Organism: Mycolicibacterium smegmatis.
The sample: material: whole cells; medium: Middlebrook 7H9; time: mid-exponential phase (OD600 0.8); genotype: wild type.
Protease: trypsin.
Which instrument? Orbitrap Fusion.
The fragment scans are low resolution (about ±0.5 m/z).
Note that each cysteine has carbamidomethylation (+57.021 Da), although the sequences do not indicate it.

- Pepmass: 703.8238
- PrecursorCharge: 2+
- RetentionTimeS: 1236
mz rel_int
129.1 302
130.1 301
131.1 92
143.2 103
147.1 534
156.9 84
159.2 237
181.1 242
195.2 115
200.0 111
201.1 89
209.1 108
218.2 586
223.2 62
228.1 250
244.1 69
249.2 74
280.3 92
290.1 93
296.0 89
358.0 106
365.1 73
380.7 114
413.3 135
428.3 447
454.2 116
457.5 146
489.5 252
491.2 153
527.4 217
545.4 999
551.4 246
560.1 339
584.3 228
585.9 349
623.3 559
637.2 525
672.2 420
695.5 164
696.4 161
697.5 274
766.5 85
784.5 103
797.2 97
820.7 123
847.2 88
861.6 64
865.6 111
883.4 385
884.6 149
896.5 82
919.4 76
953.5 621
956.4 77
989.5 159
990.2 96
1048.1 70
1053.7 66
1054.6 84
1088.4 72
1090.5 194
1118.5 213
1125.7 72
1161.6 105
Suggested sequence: TGMSM(+15.99)GEHAAVTAK
Est. probability: 0.75
Could also be: TGM(+15.99)SMGEHAAVTAK - 0.20
The peaks do not settle the modification site.
Species: Mycolicibacterium smegmatis | Measured neutral mass: 1405.633 Da
Peak assignments, assuming the first: y1-H2O 129.1; y1 147.1; b2 159.2; y2 218.2; b3 290.1; y5 489.5; y7 697.5; b8 847.2; y9 883.4; y9 isotope 884.6; b10 989.5; b11 1088.4